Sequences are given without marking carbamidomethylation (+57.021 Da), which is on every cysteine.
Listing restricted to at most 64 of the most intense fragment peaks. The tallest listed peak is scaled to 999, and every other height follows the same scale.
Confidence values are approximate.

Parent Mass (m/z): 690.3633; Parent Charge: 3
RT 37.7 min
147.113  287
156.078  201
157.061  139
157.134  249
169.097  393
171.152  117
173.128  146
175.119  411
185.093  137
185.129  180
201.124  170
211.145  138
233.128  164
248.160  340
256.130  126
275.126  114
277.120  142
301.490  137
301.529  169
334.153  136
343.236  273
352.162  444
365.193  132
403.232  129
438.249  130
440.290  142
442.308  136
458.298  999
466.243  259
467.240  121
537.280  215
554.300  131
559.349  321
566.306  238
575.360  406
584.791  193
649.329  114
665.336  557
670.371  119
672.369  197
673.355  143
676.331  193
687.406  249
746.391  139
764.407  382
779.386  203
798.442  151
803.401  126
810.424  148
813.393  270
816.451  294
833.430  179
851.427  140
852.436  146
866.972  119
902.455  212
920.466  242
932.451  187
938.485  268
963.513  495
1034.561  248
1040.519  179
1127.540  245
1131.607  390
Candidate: AGVHTAQVSSPAFEQTPLTK [99%]
Formula: C91H145N25O30
Monoisotopic mass: 2068.0589 Da
Explained intensity: 58%
Backbone bonds with an ion: 15 of 19
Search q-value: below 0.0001
Observed mass: 2068.068 Da
Order not shown by the fragments: A1-H4, P17-L18
Assignments: 147.113 y1, 169.097 internal PA, 185.093 internal SP, 211.145 internal PL, 248.160 y2, 256.130 internal SPA, 277.120 internal FE, 343.236 y3-H2O, 365.193 b4, 438.249 a5, 440.290 y4-H2O, 458.298 y4, 466.243 b5, 537.280 b6, 559.349 y5, 566.306 y10++, 665.336 b7, 670.371 y6-NH3, 687.406 y6, 746.391 b8-H2O, 764.407 b8, 798.442 y7-H2O, 816.451 y7, 833.430 b9-H2O, 851.427 b9, 852.436 b9 13C, 902.455 b18-H2O++, 920.466 b10-H2O, 938.485 b10, 963.513 y8, 1034.561 y9, 1131.607 y10

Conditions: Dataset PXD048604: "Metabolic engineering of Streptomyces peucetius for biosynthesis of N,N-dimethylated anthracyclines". Origin (species): Streptomyces peucetius subsp. caesius. Enzyme: trypsin. Instrument = Q Exactive HF; fragmentation = HCD.